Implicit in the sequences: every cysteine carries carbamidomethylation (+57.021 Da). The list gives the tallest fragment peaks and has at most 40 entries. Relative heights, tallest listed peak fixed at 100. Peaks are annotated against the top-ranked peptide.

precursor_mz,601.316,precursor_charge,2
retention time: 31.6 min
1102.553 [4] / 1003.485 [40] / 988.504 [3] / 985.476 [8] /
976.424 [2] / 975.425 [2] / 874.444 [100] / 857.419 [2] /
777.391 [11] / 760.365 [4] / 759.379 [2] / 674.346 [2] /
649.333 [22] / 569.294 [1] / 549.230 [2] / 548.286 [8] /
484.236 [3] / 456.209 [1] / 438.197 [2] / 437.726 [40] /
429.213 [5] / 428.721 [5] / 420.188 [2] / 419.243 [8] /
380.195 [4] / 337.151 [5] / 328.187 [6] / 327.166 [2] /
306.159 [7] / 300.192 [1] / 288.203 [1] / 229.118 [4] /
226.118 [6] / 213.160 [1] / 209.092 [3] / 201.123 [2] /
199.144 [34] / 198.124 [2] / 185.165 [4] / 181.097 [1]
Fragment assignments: y2 = 306.159, y3 = 419.243, y4 = 548.286, y5 = 649.333, y6 = 777.391, y7 = 874.444, y7^2 = 437.726, y8 = 1003.485, y9 = 1102.553, b2 = 199.144, b3 = 328.187, y6-18 = 759.379, y6-17 = 760.365, y6-18^2 = 380.195, y7-17 = 857.419, y7-18^2 = 428.721, y7-17^2 = 429.213, y8-18 = 985.476, a3 = 300.192, int PQ-28 = 198.124, int VE-28 = 201.123, int PQ = 226.118, int VE = 229.118, int PQT = 327.166, int EPQT = 456.209, int PQTEI = 569.294
Peptide candidates:
1) VVEPQTEIMR: 99%
Chemical formula: C51H88N14O17S | Calculated mass: 1200.6173 Da | Bond coverage: 8 of 9 | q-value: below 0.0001 | Species: Chaetomium thermophilum | Stretches of unproven order: M9-R10

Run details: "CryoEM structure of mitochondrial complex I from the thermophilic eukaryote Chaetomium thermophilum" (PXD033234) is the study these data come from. Source organism: Thermochaetoides thermophila. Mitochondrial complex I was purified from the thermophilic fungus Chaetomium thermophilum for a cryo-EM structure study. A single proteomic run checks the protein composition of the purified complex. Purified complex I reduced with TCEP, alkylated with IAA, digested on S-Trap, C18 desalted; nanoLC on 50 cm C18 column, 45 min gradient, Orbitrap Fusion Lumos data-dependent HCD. Conditions of this sample: material: purified mitochondrial complex I. Proteins were digested with trypsin. The measurements used Orbitrap Fusion Lumos as the mass spectrometer and HCD for fragmentation.